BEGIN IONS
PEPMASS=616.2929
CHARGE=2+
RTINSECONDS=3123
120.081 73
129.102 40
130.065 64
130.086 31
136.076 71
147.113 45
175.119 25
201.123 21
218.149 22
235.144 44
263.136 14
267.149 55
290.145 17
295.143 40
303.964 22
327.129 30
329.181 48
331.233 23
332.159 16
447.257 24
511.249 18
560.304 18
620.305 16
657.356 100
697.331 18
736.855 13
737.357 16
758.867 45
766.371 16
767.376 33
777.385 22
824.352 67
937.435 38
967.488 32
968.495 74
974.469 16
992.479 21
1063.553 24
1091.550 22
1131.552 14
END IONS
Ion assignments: immonium F at 120.081, y(1) at 175.119, a(2) at 267.149, y(2) at 290.145, b(2) at 295.143, y(7) at 824.352, y(8) at 937.435
Sequences that fit:
1. FFIGQFSDDR, very likely, 90%
Modified residues: none; Elemental formula: C57H78N14O17; Share of listed intensity explained: 23%; Bond coverage: 4 of 9; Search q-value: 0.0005; Protein: DNA mismatch repair protein Msh6 (MSH6, P52701); Position in protein: 568-577; Protein's organism: Homo sapiens; Neutral mass: 1230.571 Da

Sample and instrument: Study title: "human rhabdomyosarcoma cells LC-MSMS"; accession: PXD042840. The sample was obtained from Homo sapiens. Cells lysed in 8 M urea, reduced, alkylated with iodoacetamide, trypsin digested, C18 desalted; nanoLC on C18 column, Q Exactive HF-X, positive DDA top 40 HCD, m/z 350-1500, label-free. The sample: strain: RD cell line; EV-A71 strain H; material: cells; medium: DMEM with 2% FBS; treatment: EV-A71 infection + Pien Tze Huang; dose: 20 µg/mL Pien Tze Huang; MOI 0.01; time: 24 h. Cleaved with trypsin. These are HCD spectra.